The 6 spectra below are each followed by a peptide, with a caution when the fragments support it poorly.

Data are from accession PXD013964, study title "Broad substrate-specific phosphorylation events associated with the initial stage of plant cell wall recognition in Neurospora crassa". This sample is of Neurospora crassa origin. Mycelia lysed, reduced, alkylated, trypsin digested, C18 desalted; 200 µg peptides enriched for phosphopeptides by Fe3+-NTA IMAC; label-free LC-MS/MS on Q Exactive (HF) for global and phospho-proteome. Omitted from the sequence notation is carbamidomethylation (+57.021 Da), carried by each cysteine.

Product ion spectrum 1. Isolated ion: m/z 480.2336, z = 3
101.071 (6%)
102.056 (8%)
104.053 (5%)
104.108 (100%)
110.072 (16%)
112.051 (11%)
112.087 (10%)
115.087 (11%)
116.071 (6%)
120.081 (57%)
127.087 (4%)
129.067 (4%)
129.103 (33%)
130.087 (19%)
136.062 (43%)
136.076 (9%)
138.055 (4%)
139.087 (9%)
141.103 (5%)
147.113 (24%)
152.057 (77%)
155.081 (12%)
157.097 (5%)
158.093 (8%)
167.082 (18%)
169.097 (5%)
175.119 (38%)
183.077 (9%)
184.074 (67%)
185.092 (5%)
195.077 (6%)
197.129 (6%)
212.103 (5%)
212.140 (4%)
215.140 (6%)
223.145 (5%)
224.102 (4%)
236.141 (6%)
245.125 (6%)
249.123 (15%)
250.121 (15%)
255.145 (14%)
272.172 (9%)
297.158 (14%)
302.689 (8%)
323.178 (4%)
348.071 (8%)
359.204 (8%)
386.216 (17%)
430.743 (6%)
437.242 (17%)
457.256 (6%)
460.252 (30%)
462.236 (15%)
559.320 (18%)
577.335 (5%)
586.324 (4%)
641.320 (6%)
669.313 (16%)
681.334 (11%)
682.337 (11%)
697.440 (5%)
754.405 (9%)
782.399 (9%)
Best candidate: NRT[+79.9663]PSMLVTSPR
P(correct): 50%
Lower-ranked matches: NRTPS[+79.9663]MLVTSPR, probability 45%
The peaks do not settle the modification site.
Peak labels under the best match: y1+ (175.119); y4+ (460.252); y5+ (559.320); b6-H3PO4+ (669.313); y2-NH3+ (255.145); imm. R-NH3 (112.087); y2+ (272.172); b7-H3PO4+ (782.399); y1-NH3+ (158.093); y3+ (359.204); imm. M (104.053)

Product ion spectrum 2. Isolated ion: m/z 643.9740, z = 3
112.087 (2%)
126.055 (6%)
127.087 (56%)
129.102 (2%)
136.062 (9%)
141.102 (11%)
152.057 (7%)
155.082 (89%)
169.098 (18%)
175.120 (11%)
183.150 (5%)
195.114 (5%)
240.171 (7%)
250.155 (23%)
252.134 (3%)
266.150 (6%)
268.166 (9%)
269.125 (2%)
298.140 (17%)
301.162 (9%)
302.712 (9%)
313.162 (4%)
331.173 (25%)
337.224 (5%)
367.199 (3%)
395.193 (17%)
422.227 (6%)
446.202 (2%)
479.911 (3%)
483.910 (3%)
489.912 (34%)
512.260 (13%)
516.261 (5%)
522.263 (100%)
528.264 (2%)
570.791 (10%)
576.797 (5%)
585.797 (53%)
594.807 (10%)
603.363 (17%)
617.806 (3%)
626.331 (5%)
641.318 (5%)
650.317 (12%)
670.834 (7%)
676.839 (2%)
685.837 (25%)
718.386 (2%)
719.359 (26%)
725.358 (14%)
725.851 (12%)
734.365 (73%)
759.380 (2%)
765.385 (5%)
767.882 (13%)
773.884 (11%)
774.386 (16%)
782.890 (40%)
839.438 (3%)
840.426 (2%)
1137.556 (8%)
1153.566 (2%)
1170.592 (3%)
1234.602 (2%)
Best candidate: GPLPPAEPTEQIRDSS[+79.9663]R
P(correct): 60%
Lower-ranked matches: GPLPPAEPTEQIRDS[+79.9663]SR, probability 35%
The peaks do not settle the modification site.
Peak labels under the best match: b2+ (155.082); y13-H3PO4++ (734.365); a2+ (127.087); y10-H3PO4++ (585.797); y14-H3PO4++ (782.890); y3-H3PO4+ (331.173); y12-H3PO4++ (685.837); b3-H2O+ (250.155); internal PA (169.098); internal PAE (298.140); internal PPAE (395.193); y11-H3PO4++ (650.317); y1+ (175.120); internal PA-CO (141.102); b3+ (268.166); a3+ (240.171); y7-H3PO4++ (422.227); internal PPA (266.150); internal PP (195.114); y10-H3PO4+ (1170.592); y15-H3PO4++ (839.438); b8+ (759.380); y4-H3PO4+ (446.202); imm. R-NH3 (112.087)

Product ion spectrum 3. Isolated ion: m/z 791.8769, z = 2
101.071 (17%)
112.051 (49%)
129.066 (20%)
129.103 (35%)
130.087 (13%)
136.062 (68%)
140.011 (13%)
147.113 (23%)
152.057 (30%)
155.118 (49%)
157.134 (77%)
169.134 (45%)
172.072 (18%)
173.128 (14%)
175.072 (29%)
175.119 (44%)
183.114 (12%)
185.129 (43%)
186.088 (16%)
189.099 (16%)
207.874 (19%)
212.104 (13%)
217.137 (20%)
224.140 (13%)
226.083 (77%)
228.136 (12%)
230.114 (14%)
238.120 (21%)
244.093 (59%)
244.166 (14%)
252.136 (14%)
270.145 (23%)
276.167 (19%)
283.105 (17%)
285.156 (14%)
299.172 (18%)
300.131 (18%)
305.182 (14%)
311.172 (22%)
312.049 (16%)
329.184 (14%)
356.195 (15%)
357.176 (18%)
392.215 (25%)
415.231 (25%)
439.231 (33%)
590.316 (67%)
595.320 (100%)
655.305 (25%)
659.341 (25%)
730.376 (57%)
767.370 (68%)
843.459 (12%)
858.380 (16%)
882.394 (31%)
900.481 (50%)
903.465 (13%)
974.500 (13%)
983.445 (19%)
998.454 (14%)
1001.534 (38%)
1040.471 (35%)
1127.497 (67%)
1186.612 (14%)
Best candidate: ALNGQTGLAS[+79.9663]PTSGTK
P(correct): 99%
Lower-ranked matches: none close
Elemental formula: C62H108N19O27P
Peak labels: a2+ (157.134); y6+ (590.316); y8-H3PO4+ (730.376); y10-H3PO4+ (900.481); b2+ (185.129); y11-H3PO4+ (1001.534); y1-H2O+ (129.103); y7-H3PO4+ (659.341); y4+ (392.215); y1+ (147.113); b3+ (299.172); internal NGQ (300.131); imm. Q (101.071); b4+ (356.195); y3+ (305.182); y13-H3PO4+ (1186.612); y10+ (998.454); internal LNG (285.156); y1-NH3+ (130.087); y9-H3PO4+ (843.459)

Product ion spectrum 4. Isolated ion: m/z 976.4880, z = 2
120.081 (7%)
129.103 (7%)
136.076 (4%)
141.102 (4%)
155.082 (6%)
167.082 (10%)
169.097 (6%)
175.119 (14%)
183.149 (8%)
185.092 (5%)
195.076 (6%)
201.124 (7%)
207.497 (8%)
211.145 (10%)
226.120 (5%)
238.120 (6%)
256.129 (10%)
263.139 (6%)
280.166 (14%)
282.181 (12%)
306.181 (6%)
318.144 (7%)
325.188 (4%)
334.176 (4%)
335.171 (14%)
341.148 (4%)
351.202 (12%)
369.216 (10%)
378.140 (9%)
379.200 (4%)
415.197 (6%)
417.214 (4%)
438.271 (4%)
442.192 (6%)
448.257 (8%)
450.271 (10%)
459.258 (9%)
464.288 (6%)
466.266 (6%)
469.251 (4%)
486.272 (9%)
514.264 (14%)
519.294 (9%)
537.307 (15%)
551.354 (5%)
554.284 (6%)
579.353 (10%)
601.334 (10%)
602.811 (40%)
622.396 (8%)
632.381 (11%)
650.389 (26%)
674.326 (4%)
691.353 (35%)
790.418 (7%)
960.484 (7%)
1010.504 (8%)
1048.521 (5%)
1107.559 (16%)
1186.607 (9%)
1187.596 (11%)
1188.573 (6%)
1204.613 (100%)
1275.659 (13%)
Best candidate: LSVS[+79.9663]PLAPPGYVPTNFGR
P(correct): 98%
Lower-ranked matches: none close
Elemental formula: C87H135N22O27P
Peak labels: y11+ (1204.613); y11++ (602.811); y6+ (691.353); b7-H3PO4+ (650.389); y10+ (1107.559); internal PPGYV (514.264); y1+ (175.119); y12+ (1275.659); b3-H2O+ (282.181); y11-NH3+ (1187.596); internal PL (211.145); b4-H3PO4+ (369.216); b6-H3PO4+ (579.353); y11-H2O+ (1186.607); internal S[+79.9663]PL (378.140); internal PL-CO (183.149); y9+ (1010.504); internal PGY (318.144); y7+ (790.418); b2+ (201.124); imm. F (120.081); internal PG (155.082); b5-H3PO4+ (466.266); internal PPGY (415.197); y10++ (554.284); internal YV (263.139); internal AP (169.097); y6-NH3+ (674.326); internal AP-CO (141.102); imm. Y (136.076); internal PGYV (417.214)

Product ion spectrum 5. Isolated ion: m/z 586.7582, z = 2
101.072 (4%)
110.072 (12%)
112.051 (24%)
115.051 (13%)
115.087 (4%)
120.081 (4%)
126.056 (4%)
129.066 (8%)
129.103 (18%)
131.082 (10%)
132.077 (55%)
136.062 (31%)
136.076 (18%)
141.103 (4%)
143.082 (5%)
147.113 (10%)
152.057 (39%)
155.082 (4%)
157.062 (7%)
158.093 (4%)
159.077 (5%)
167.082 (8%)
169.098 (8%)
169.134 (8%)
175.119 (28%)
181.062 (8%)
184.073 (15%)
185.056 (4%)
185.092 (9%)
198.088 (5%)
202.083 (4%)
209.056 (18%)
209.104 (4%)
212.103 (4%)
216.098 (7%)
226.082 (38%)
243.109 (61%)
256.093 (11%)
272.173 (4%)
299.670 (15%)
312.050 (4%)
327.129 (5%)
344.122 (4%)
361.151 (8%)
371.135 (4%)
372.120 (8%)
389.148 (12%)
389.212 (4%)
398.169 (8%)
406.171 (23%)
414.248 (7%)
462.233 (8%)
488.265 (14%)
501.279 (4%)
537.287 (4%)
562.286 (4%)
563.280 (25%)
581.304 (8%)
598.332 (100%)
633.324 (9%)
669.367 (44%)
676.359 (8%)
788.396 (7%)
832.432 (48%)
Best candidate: NQYAPSAVS[+79.9663]R
P(correct): 75%
Lower-ranked matches: NQYAPS[+79.9663]AVSR, probability 25%
The peaks do not settle the modification site.
Peak labels under the best match: y6-H3PO4+ (598.332); b2+ (243.109); y8-H3PO4+ (832.432); y7-H3PO4+ (669.367); b2-NH3+ (226.082); y1+ (175.119); b3+ (406.171); imm. Y (136.076); y6-H3PO4++ (299.670); b3-NH3+ (389.148); internal SA-CO (131.082); internal PS (185.092); internal AP (169.098); internal PS-H2O (167.082); y4-H3PO4+ (414.248); internal SA (159.077); y5-H3PO4+ (501.279); y1-NH3+ (158.093); internal AP-CO (141.103); imm. Q (101.072)

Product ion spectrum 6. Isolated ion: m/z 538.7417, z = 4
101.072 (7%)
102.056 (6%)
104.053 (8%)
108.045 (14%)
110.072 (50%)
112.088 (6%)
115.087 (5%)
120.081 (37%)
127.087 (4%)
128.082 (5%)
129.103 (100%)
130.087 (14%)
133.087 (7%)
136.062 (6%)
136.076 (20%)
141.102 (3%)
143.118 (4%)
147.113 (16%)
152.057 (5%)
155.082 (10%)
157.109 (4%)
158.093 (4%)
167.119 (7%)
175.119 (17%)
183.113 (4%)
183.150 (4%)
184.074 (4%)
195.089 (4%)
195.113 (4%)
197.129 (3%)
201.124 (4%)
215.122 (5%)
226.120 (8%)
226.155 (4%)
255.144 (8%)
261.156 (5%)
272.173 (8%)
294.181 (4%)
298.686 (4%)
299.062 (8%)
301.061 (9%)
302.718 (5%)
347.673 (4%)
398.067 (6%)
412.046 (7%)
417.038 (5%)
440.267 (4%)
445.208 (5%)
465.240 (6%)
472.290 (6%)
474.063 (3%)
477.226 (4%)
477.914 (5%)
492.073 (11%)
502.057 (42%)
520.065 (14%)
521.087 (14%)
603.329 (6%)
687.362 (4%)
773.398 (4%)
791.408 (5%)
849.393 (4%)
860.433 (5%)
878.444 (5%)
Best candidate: not identified